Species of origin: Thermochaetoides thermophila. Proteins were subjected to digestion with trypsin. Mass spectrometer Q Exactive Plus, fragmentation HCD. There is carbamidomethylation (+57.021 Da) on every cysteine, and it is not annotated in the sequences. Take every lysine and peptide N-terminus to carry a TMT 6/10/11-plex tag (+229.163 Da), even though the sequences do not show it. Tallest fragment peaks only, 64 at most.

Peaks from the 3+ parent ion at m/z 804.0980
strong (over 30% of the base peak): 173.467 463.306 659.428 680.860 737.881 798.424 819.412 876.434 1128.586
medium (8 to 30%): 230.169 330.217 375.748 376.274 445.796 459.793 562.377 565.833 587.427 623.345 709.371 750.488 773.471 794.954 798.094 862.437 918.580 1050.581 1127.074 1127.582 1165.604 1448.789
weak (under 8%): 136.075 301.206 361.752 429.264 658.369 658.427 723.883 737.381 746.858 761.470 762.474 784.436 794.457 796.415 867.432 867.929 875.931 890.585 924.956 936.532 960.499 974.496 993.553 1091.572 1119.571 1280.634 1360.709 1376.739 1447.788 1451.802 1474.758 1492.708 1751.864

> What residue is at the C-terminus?
Lysine, K.

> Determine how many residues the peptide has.
Residues: 16.

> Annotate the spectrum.
376.274 is y1 +K, 463.306 is y2 +S, 562.377 is y3 +V, 659.428 is y4 +P, 330.217 is y4++, 773.471 is y5 +N, 936.532 is y6 +Y, 993.553 is y7 +G, 1050.581 is y8 +G, 1165.604 is y9 +D, 1280.634 is y10 +D, 1492.708 is y12 +PD, 746.858 is y12++, 587.427 is b1 +K, 750.488 is b2 +Y, 375.748 is b2++, 918.580 is b4 +PA, 459.793 is b4++, 565.833 is b6++ +PD, 623.345 is b7++ +D, 1360.709 is b8 +D, 680.860 is b8++, 709.371 is b9++ +G, 1474.758 is b10 +G, 737.881 is b10++, 819.412 is b11++ +Y, 1751.864 is b12 +N, 876.434 is b12++, 924.956 is b13++ +P, 974.496 is b14++ +V, 867.432 is b12-H2O++, 867.929 is b12-NH3++, 890.585 is a4, 798.094 is precursor-H2O+++, 798.424 is precursor-NH3+++, 136.075 is Imm-Y, 230.169 is tag ion

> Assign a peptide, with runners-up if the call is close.
KYPAPDDDGGYNPVSK (99%)

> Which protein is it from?
1,3-beta-glucanosyltransferase (CTHT_0035460, G0S6S8, Chaetomium thermophilum), residues 338 to 353.

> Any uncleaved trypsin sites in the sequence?
The missed-cleavage count is 1, with no cut after K1.

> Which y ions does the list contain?
y1, y2, y3, y4, y5, y6, y7, y8, y9, y10 and y12.

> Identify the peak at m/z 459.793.
m/z 459.793 is b4++: the first 4 residues (KYPA), charge 2+.